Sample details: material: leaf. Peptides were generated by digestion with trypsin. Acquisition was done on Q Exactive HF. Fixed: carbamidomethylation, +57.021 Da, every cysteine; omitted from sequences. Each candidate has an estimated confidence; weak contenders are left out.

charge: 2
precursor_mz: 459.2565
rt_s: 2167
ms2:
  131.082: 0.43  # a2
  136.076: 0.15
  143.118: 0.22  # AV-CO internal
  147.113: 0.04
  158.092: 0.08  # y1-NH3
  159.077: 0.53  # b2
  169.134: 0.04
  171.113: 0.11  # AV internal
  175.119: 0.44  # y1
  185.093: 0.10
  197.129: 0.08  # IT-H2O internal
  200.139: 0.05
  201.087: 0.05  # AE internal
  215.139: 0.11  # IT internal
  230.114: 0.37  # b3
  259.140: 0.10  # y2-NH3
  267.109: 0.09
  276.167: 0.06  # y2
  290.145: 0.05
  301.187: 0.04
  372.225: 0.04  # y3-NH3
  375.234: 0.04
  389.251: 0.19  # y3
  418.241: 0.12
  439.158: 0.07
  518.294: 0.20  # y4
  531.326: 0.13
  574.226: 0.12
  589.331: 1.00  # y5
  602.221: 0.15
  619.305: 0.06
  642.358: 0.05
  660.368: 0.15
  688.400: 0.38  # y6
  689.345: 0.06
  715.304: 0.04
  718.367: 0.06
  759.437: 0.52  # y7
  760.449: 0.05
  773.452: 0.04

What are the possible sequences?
{"SAAVAEITR": "99%"}

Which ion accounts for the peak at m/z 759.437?
m/z 759.437 is identified as y7, representing the last 7 residues (AVAEITR), charge 1+.

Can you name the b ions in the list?
b2 and b3.

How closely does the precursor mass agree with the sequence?
The theoretical m/z is 459.2562, which gives an error of +0.7 ppm.